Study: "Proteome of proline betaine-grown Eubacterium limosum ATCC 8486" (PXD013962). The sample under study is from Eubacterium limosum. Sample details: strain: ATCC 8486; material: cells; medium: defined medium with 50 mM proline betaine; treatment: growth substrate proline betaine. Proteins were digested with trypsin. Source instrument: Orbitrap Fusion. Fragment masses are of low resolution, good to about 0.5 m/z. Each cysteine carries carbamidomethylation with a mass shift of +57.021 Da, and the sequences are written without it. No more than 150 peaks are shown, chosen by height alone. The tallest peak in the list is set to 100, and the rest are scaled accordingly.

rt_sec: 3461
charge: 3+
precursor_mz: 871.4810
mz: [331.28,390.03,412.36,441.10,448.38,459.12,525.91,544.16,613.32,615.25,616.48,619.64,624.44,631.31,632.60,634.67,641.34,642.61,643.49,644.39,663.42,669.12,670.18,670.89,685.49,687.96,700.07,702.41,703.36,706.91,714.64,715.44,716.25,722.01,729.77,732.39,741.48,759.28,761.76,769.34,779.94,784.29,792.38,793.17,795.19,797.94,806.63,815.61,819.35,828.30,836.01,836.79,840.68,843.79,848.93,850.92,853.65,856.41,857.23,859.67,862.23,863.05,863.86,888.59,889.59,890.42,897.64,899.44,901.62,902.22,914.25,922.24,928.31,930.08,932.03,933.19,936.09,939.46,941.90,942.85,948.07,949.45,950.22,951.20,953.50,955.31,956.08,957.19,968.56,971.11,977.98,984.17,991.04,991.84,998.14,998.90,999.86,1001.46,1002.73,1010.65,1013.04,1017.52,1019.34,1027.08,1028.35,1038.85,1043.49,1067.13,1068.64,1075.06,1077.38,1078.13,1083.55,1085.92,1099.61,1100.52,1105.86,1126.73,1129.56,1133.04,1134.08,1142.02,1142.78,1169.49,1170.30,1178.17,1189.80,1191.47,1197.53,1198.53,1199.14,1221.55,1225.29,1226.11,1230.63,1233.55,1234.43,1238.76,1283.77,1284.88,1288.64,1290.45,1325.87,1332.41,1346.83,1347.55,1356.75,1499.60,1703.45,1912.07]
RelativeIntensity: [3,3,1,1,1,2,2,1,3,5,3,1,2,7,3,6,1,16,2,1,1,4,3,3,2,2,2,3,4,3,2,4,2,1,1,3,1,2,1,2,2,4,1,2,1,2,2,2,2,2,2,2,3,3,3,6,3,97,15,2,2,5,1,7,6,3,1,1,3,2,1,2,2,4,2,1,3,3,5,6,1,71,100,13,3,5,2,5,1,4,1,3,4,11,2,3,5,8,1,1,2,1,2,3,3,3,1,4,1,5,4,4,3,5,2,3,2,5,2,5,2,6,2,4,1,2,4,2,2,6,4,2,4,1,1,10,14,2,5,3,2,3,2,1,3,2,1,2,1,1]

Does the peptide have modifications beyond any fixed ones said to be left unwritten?
No reportable modification.

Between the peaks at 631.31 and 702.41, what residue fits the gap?
It works out to 71.10, which fits alanine (A) (residue mass 71.04).

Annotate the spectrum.
331.28 is y3 | 613.32 is y6-H2O | 631.31 is y6 | 702.41 is y7 | 706.91 is b14^2+ | 856.41 is b8 | 857.23 is b8 M+1 | 863.05 is b18^2+ | 888.59 is y8 | 991.84 is b20^2+ | 1001.46 is y9 | 1027.08 is b21^2+ | 1238.76 is b12 | 1325.87 is b13

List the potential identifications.
1. EVAKEEGLLVGISSGAALWAATQLAK, 0.99